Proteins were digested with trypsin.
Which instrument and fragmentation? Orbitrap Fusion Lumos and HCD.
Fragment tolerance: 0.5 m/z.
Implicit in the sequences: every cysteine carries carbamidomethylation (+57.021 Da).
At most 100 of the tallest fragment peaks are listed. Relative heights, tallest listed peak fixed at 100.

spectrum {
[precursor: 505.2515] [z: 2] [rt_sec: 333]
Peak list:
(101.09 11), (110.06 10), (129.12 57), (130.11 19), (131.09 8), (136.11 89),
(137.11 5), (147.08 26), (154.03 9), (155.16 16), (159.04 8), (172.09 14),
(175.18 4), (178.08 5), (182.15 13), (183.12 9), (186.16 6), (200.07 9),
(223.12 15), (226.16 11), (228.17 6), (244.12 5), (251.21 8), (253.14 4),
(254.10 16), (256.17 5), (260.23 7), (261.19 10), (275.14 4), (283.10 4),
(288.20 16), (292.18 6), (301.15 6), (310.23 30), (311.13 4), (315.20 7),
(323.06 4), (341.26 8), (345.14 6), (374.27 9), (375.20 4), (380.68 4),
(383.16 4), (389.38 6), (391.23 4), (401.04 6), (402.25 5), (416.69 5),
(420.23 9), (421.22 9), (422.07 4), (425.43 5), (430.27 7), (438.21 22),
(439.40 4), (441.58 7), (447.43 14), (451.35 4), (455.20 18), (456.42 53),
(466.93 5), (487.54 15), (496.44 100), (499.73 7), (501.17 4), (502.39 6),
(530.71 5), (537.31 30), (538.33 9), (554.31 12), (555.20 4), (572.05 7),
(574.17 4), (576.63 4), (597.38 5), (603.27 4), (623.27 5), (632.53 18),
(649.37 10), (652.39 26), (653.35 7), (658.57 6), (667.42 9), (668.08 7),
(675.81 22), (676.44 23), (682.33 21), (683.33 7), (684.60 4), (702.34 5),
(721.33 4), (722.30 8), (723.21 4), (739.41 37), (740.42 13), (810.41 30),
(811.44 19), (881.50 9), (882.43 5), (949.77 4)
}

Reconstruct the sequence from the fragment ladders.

The 2+ precursor ion, m/z 505.2515, has neutral mass 1008.488 Da.

y ladder as read from the C-terminus, with water plus a proton (19.018) as the base:
y1 147.08: +128.06 = K/Q
y2 310.23: +163.15 = Y
y3 438.21: +127.98 = K/Q
y4 537.31: +99.10 = V
y5 652.39: +115.08 = D
y6 739.41: +87.02 = S
y7 810.41: +71.00 = A
y8 881.50: +71.09 = A
The whole peptide (MH+) lies 128.00 above the last y ion, matching K/Q

Match = QAASDVQYK, mass (calc.) = 1008.488 Da. The ladders do not distinguish K from Q.

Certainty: near certain
Ion assignments:
147.08,y1 +K
310.23,y2 +Y
438.21,y3 +Q
537.31,y4 +V
652.39,y5 +D
739.41,y6 +S
810.41,y7 +A
881.50,y8 +A
200.07,b2 +QA
129.12,y1-H2O
292.18,y2-H2O
420.23,y3-H2O
421.22,y3-NH3
721.33,y6-H2O
182.15,b2-H2O
253.14,b3-H2O
254.10,b3-NH3
455.20,b5-H2O
554.31,b6-H2O
682.33,b7-H2O
101.09,a1
172.09,a2
496.44,precursor-H2O++
136.11,imm. Y
439.40,y3 iso1
538.33,y4 iso1
653.35,y5 iso1
740.42,y6 iso1
811.44,y7 iso1
882.43,y8 iso1